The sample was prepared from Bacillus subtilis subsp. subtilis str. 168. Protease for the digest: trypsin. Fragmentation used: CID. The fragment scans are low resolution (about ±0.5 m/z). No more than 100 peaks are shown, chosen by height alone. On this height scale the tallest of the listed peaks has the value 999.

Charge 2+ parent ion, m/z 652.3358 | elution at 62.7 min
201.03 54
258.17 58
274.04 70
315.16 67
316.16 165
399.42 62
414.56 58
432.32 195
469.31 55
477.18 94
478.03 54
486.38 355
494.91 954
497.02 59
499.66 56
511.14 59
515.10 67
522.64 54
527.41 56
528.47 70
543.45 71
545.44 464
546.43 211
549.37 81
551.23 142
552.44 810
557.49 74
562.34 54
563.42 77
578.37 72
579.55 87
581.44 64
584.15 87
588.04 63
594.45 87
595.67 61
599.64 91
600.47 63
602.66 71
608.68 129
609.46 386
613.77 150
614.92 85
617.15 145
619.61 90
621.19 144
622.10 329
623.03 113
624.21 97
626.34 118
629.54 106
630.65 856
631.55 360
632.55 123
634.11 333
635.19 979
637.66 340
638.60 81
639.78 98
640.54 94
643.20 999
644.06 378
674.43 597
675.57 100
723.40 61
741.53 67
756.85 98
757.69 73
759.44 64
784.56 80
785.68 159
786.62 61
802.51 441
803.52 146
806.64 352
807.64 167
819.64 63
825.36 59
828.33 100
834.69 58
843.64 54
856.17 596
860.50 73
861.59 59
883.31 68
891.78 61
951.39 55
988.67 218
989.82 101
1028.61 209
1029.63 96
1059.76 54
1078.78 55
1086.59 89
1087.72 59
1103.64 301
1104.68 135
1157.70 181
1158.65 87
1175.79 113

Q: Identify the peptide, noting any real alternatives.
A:
#1 SLDWQELREK (prob. 0.99)

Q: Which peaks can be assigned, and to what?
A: 643.20 precursor-H2O^2, 494.91 y7^2, 552.44 y8^2, 674.43 y5, 545.44 y4, 802.51 y6, 1103.64 y8, 988.67 y7, 546.43 y4 M+1, 1028.61 b8, 432.32 y3, 1157.70 b9, 316.16 b3, 803.52 y6 M+1, 1104.68 y8 M+1, 989.82 y7 M+1, 675.57 y5 M+1, 1029.63 b8 M+1, 1086.59 y8-NH3, 579.55 b9^2, 1158.65 b9 M+1, 784.56 y6-H2O, 528.47 y4-NH3, 741.53 b6-H2O, 759.44 b6, 1087.72 y8-NH3 M+1, 258.17 y2-H2O, 527.41 y4-H2O

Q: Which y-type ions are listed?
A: y3, y4, y5, y6, y7 and y8.

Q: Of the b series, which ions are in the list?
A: b3, b6, b8 and b9.

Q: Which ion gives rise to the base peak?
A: You are looking at precursor-H2O^2 at m/z 643.20, which corresponds to the whole peptide after loss of water.